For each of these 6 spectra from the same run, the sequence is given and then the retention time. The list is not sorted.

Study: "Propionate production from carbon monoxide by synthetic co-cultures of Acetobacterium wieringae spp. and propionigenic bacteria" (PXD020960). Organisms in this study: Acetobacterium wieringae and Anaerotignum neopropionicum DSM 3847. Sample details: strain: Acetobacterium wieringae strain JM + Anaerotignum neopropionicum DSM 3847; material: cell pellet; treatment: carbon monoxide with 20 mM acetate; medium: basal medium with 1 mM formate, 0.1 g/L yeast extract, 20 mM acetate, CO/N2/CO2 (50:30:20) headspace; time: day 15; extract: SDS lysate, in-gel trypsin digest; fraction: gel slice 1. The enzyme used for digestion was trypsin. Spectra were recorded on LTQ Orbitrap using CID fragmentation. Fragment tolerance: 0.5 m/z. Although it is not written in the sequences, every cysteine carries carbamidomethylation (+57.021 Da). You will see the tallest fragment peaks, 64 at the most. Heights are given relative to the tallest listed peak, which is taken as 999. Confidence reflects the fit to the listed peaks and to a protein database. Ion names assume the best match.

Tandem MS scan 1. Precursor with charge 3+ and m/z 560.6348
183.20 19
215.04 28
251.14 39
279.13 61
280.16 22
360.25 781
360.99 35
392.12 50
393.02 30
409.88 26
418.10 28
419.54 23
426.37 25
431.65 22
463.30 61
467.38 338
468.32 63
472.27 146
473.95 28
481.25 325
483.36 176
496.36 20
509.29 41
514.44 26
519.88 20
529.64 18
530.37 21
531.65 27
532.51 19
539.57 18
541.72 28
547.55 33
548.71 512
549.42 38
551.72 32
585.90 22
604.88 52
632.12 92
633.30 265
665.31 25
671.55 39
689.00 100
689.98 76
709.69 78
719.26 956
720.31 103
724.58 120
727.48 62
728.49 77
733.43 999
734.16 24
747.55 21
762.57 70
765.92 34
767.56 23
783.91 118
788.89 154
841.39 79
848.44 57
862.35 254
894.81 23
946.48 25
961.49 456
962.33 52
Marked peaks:
- y4, 509.29
- y6 +PI, 719.26
- y6++, 360.25
- y7++ +V, 409.88
- y8 +K, 946.48
- y8++, 473.95
- y10++ +FD, 604.88
- y11++ +G, 633.30
- y13++ +SL, 733.43
- y14++ +T, 783.91
- b2 +LT, 215.04
- b5 +SLG, 472.27
- b8 +FDK, 862.35
- b8++, 431.65
- b9 +V, 961.49
- b9++, 481.25
- b14++, 767.56
- y13-H2O++, 724.58
- y13-H2O+++, 483.36
- y6 13C, 720.31
- b9 13C, 962.33
Top candidate: LTSLGFDKVPICMAK 0.99
RT: 34.8 min

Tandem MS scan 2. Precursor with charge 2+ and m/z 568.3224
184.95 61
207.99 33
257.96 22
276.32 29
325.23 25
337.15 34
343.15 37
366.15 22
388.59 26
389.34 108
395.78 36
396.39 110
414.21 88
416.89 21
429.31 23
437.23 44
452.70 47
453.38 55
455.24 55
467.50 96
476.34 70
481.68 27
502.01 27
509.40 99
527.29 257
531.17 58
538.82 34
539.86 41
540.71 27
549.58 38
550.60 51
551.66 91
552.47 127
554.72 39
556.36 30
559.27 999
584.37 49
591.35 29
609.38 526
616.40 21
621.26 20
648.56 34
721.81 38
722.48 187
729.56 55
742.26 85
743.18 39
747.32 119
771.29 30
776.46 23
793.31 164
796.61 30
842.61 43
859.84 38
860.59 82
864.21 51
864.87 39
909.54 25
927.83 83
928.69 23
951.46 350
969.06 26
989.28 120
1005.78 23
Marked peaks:
- y2 +EK, 276.32
- y3 +I, 389.34
- y4 +Y, 552.47
- y5 +G, 609.38
- y6 +L, 722.48
- y7 +A, 793.31
- y9 +SA, 951.46
- b4, 343.15
- b5 +A, 414.21
- b6 +L, 527.29
- b7 +G, 584.37
- b8 +Y, 747.32
- b9 +I, 860.59
- b10 +E, 989.28
- y5-H2O, 591.35
- y7-NH3, 776.46
- y9-H2O++, 467.50
- b4-H2O, 325.23
- b5-H2O, 396.39
- b6-H2O, 509.40
- prec-H2O++, 559.27
Top candidate: ALSAALGYIEK 0.99
RT: 32.3 min

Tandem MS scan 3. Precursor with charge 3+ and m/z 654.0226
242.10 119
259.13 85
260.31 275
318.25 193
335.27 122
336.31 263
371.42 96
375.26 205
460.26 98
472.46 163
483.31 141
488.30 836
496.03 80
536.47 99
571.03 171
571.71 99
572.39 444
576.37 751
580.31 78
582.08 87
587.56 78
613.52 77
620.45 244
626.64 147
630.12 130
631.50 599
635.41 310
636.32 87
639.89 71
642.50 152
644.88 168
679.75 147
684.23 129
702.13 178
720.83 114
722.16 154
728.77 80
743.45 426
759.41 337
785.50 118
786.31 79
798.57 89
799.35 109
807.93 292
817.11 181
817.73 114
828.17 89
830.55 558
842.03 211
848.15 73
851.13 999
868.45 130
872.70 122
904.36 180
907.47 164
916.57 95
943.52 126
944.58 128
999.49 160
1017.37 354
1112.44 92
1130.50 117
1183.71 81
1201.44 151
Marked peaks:
- y2 +LK, 260.31
- y5 +IEE, 631.50
- y6 +K, 759.41
- y7 +A, 830.55
- y8 +I, 943.52
- y8++, 472.46
- y10++ +SL, 572.39
- y11++ +D, 630.12
- y12++ +V, 679.75
- y13++ +K, 743.45
- y13+++, 496.03
- y14++ +E, 807.93
- y15++ +E, 872.70
- y15+++, 582.08
- y16+++ +D, 620.45
- b6, 702.13
- b8 +DS, 904.36
- b9 +L, 1017.37
- b10 +I, 1130.50
- b11 +A, 1201.44
- b13++ +KI, 722.16
- b15++ +EE, 851.13
- b16++ +L, 907.47
- y2-H2O, 242.10
- b6-H2O, 684.23
- b15-H2O++, 842.03
Top candidate: TDEEKVDSLIAKIEELK 0.99
RT: 44.8 min

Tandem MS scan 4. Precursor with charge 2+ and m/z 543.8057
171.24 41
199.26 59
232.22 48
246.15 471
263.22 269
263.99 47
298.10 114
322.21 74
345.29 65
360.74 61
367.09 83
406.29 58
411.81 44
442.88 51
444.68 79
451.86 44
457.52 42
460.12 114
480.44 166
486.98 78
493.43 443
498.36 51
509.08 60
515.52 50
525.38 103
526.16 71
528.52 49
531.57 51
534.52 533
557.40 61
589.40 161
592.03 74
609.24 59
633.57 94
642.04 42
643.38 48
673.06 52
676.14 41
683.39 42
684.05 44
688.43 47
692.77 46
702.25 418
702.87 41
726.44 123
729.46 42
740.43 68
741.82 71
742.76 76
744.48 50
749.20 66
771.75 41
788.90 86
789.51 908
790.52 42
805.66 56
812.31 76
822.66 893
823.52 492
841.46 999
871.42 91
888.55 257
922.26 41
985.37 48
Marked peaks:
- y2 +VK, 246.15
- y4 +VD, 460.12
- y5 +E, 589.40
- y6 +I, 702.25
- y7 +S, 789.51
- y8 +V, 888.55
- y9++ +P, 493.43
- b2 +TP, 199.26
- b3 +V, 298.10
- b5 +SI, 498.36
- b7 +EV, 726.44
- b8 +D, 841.46
- y8-NH3, 871.42
- b4-H2O, 367.09
- b5-H2O, 480.44
- a2, 171.24
- prec-H2O++, 534.52
- y7 13C, 790.52
Top candidate: TPVSIEVDVK 0.99
RT: 25.5 min

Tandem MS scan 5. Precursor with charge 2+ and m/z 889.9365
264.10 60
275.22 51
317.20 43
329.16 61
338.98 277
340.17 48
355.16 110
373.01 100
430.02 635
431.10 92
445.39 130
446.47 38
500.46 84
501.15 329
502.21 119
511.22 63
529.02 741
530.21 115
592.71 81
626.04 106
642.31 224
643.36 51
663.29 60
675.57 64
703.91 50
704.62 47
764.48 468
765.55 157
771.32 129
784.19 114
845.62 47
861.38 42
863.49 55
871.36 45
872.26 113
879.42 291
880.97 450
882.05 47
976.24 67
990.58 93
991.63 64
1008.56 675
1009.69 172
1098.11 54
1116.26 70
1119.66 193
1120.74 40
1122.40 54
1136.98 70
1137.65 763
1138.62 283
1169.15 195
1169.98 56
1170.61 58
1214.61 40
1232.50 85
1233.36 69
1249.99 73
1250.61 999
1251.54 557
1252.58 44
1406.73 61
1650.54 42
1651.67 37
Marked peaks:
- y2 +KK, 275.22
- y4 +GI, 445.39
- y6 +AF, 663.29
- y7 +T, 764.48
- y8 +D, 879.42
- y9 +E, 1008.56
- y10 +E, 1137.65
- y11 +L, 1250.61
- y11++, 626.04
- y12++ +V, 675.57
- y13 +G, 1406.73
- y13++, 703.91
- y14++ +C, 784.19
- b3 +[Gln->pyro-Glu]-QTC, 373.01
- b4 +G, 430.02
- b5 +V, 529.02
- b6 +L, 642.31
- b7 +E, 771.32
- b10 +EDT, 1116.26
- y8-H2O, 861.38
- y9-H2O, 990.58
- y10-H2O, 1119.66
- y11-H2O, 1232.50
- b3-H2O, 355.16
- b5-H2O, 511.22
- b11-NH3, 1170.61
- a5, 501.15
- prec-H2O++, 880.97
- b4 13C, 431.10
- y4 13C, 446.47
- b5 13C, 530.21
- b6 13C, 643.36
- y7 13C, 765.55
- y9 13C, 1009.69
- y10-H2O 13C, 1120.74
- y10 13C, 1138.62
- y11-H2O 13C, 1233.36
- y11 13C, 1251.54
Top candidate: [Gln->pyro-Glu]-QTCGVLEEDTAFGIKK 0.99
RT: 33.5 min

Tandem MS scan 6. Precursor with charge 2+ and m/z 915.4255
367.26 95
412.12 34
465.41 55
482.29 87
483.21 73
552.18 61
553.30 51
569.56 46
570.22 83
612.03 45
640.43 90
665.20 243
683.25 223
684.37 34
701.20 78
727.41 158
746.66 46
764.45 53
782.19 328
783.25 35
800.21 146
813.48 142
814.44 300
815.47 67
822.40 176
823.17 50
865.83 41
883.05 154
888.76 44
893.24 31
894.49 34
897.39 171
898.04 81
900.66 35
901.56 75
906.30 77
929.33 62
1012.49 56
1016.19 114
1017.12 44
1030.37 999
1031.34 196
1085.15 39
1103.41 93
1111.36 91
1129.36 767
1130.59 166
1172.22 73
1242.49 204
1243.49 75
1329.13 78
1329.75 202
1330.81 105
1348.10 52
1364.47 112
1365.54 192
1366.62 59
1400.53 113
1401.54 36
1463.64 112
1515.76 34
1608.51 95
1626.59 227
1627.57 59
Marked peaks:
- y3 +YGK, 367.26
- y4 +D, 482.29
- y6 +SA, 640.43
- y7 +S, 727.41
- y8 +S, 814.44
- y9 +D, 929.33
- y10 +T, 1030.37
- y11 +V, 1129.36
- y12 +L, 1242.49
- y13 +S, 1329.75
- y13++, 665.20
- y14 +A, 1400.53
- y15 +D, 1515.76
- y17++ +AG, 822.40
- b8, 701.20
- b9 +V, 800.21
- b10 +T, 901.56
- b11 +D, 1016.19
- b12 +S, 1103.41
- b16, 1463.64
- b17 +Y, 1626.59
- y10-H2O, 1012.49
- y11-H2O, 1111.36
- y17-H2O++, 813.48
- b5-H2O, 412.12
- b7-H2O, 570.22
- b8-H2O, 683.25
- b9-H2O, 782.19
- b17-H2O, 1608.51
- prec-H2O++, 906.30
- b8-H2O 13C, 684.37
- b9-H2O 13C, 783.25
- y8 13C, 815.47
- b11 13C, 1017.12
- y10 13C, 1031.34
- y12 13C, 1243.49
- y13 13C, 1330.81
- y14 13C, 1401.54
- b17 13C, 1627.57
Top candidate: SVAGDASLVTDSSSADYGK 0.99
RT: 24.1 min